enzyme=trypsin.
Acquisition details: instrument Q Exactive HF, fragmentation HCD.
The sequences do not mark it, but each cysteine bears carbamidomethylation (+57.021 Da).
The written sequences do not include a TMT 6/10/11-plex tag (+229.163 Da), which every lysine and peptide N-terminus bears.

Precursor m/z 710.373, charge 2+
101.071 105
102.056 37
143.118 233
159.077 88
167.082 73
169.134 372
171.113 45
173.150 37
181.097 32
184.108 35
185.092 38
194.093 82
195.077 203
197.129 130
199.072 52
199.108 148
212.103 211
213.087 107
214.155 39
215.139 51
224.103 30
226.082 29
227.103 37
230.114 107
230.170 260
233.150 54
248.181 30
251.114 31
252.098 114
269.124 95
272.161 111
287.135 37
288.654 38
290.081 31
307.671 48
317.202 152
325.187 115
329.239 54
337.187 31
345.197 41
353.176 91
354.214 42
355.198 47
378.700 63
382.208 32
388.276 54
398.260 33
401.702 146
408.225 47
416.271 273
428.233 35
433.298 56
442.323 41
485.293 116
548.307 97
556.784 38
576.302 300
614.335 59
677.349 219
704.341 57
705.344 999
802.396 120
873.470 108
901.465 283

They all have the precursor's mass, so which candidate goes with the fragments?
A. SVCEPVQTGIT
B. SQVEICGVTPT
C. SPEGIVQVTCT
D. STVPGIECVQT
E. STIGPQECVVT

The answer is A.

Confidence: near certain
Fragment annotation: immonium Q (101.071), y1-H2O (102.056), y2-H2O (215.139), intact tag (230.170), y2 (233.150), internal QTG-H2O (269.124), y3-H2O (272.161), internal QTG (287.135), b1 (317.202), internal PVQ (325.187), a2 (388.276), b2-H2O (398.260), b2 (416.271), a3 (548.307), b3 (576.302), a4 (677.349), b4 (705.344), b5 (802.396), a6 (873.470), b6 (901.465)